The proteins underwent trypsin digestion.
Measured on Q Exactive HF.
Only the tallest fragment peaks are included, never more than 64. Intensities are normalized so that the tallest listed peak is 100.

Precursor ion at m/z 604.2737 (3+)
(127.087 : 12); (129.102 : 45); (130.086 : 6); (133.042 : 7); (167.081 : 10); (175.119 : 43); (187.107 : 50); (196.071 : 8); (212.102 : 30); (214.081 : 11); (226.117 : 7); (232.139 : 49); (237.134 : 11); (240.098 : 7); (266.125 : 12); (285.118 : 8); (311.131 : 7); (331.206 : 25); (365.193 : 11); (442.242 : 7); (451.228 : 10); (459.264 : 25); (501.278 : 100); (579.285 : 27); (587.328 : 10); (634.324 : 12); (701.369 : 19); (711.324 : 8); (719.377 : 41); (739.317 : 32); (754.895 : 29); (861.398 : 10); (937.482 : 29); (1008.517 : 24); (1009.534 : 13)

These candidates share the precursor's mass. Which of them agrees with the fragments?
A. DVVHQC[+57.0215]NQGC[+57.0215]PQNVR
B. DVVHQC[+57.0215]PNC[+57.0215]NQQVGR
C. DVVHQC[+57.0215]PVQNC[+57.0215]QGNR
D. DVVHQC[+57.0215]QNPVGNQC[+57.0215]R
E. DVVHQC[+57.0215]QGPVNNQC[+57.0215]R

Answer: B
Counting the matched b and y ions gives 5 for A, 11 for B, 5 for C, 5 for D and 5 for E.

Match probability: 99%
Fragment assignments: imm C(cam) (133.042), y1 (175.119), a2 (187.107), internal PN (212.102), b4++ (226.117), y2 (232.139), internal VH (237.134), internal HQ (266.125), y3 (331.206), internal VHQ (365.193), y4-NH3 (442.242), b4 (451.228), y4 (459.264), b5 (579.285), y5 (587.328), y6 (701.369), a6 (711.324), b6 (739.317), y7 (861.398)